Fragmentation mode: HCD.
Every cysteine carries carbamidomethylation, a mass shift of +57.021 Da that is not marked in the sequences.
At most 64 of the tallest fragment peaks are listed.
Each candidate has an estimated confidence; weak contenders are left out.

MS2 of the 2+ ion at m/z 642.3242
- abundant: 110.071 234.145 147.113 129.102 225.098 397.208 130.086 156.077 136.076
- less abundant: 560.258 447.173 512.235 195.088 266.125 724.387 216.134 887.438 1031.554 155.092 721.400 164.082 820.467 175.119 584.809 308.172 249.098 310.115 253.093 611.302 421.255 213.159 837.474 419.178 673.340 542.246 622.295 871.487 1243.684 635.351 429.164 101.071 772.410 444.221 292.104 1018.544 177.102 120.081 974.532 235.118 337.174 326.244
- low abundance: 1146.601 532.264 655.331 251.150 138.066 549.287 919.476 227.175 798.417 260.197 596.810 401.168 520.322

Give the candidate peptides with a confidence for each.
N(deam)HGHILVDYSK
Estimated probability: 99%
Lower-ranked matches: none in contention

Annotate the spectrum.
- 110.07: immonium H
- 129.10: y1-H2O
- 130.09: y1-NH3
- 136.08: immonium Y
- 147.11: y1
- 195.09: HG internal
- 213.16: LV internal
- 216.13: y2-H2O
- 225.10: a2
- 227.18: IL internal
- 234.15: y2
- 251.15: HI internal
- 253.09: b2
- 292.10: b3-H2O
- 308.17: GHI internal
- 310.12: b3
- 326.24: ILV internal
- 337.17: b6 2+
- 397.21: y3
- 419.18: a4
- 421.26: GHIL internal
- 429.16: b4-H2O
- 444.22: b8 2+
- 447.17: b4
- 512.24: y4
- 532.26: a5
- 542.25: b5-H2O
- 560.26: b5
- 584.81: y10 2+
- 611.30: y5
- 655.33: b6-H2O
- 673.34: b6
- 724.39: y6
- 772.41: b7
- 837.47: y7
- 887.44: b8
- 974.53: y8
- 1031.55: y9

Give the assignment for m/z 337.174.
The peak at m/z 337.174 comes from b6 2+, that is, the first 6 residues (NHGHIL), charge 2+.

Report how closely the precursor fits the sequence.
The mass error is +2.5 ppm, as the calculated m/z is 642.3226.

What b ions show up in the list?
b2, b3, b4, b5, b6, b7 and b8.